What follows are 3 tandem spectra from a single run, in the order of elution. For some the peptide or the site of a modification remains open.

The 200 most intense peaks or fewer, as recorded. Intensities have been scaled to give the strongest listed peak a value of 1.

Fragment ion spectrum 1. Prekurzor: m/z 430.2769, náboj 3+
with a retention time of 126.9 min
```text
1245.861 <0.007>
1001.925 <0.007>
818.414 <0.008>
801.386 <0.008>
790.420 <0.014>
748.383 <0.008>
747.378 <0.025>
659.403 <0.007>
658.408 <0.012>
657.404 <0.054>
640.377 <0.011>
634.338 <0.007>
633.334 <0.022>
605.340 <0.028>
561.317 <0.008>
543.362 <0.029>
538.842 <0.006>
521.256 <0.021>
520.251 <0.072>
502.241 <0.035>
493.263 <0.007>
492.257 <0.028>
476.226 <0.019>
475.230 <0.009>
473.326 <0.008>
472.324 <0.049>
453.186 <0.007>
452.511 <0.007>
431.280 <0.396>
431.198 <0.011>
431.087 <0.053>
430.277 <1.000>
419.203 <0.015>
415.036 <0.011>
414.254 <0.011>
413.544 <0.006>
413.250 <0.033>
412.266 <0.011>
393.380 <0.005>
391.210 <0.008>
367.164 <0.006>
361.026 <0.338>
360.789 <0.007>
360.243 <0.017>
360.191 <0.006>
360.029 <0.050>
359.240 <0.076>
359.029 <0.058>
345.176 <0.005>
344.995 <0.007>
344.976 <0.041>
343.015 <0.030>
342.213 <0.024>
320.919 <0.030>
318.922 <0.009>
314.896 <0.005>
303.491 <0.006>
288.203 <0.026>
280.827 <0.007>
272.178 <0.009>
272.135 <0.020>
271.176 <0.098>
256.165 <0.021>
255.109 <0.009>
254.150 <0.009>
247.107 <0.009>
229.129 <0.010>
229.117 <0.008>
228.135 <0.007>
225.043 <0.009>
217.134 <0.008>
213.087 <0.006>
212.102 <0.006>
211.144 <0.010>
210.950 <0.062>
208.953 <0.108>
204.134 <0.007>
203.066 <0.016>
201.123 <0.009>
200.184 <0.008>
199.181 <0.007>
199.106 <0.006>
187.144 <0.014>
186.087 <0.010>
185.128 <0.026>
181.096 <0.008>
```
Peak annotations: nothing assigned
Assignment: no peptide assigned

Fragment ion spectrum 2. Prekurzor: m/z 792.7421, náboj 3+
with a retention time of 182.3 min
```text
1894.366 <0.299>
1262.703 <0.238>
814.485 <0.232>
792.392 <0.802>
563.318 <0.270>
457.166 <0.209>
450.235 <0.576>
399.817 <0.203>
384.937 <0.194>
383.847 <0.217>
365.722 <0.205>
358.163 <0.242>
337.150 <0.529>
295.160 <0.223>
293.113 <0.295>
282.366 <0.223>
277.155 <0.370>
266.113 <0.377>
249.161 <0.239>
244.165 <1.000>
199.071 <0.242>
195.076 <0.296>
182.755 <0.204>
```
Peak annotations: nothing assigned
Assignment: unknown

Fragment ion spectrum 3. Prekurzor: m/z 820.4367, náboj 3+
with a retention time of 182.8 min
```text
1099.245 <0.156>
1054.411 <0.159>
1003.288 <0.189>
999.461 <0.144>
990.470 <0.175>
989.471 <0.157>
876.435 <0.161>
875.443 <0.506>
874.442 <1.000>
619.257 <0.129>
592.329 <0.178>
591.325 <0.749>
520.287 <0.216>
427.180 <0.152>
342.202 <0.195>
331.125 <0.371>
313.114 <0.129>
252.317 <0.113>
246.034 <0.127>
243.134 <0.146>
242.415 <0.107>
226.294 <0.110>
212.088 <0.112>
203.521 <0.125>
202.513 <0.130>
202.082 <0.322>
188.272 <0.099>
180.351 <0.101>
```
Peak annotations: nothing assigned
Assignment: unidentified
Some peaks fit a peptide that may have been co-isolated: NSEILEVLIDKTLDPADAPTFR [z=3] - b2 (202.082); b3 (331.125); y4 (520.287); y5 (591.325); y8 (874.442); y9 (989.471)

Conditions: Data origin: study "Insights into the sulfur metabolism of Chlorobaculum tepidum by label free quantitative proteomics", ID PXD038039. The biological material was derived from Chlorobaculum tepidum TLS. Sample conditions: material: whole cell lysate; time: 40 hours post incubation. Proteins were digested with trypsin. Peptides were fragmented with HCD.